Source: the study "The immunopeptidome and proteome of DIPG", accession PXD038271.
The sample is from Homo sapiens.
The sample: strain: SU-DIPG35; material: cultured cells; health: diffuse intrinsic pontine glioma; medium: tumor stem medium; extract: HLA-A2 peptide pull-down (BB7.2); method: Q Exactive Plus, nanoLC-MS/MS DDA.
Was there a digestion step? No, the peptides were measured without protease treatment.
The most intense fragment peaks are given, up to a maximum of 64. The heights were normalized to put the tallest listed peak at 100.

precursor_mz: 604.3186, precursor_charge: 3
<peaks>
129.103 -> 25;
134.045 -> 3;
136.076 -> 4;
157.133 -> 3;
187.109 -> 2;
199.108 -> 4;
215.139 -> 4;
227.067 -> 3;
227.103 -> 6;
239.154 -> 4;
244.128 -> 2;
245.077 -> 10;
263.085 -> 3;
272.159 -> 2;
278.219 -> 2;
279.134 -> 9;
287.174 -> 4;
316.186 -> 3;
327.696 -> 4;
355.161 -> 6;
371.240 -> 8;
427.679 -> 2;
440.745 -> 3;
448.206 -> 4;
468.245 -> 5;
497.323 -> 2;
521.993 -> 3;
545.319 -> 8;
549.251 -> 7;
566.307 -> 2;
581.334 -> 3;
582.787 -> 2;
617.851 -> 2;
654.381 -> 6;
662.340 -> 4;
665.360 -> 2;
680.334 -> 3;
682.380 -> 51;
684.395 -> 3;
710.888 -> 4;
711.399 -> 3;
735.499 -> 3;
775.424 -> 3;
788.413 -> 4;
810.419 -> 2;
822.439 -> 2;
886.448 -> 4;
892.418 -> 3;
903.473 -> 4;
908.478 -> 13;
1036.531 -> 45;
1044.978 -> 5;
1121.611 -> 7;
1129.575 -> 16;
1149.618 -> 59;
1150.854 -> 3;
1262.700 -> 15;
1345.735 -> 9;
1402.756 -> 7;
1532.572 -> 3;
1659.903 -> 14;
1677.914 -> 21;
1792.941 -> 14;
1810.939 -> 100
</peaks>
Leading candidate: RQLFHPEQLITGKED
Probability: 50%
Close rivals: RQIFHPEQLITGKED (50%)
Ion assignments (top candidate): {"p": 1810.939, "b(9)": 1149.618, "b(5)": 682.380, "b(8)": 1036.531, "b(14)": 1677.914, "y(10)": 1129.575, "b(10)": 1262.700, "b(14)-H2O": 1659.903, "b(7)": 908.478, "y(2)-H2O": 245.077, "b(11)-H2O": 1345.735, "b(4)": 545.319, "b(12)-H2O": 1402.756, "y(5)": 549.251, "int(PE)": 227.103, "int(PEQ)": 355.161, "a(5)": 654.381, "int(PEQL)": 468.245, "y(8)": 903.473, "y(4)": 448.206, "b(12)++": 710.888, "int(PE-CO)": 199.108, "y(6)": 662.340, "int(TGK)": 287.174, "int(IT)": 215.139, "y(8)-NH3": 886.448, "y(7)": 775.424, "y(1)": 134.045, "y(2)": 263.085, "b(9)-H2O++": 566.307, "b(5)-NH3": 665.360, "int(ITG)": 272.159}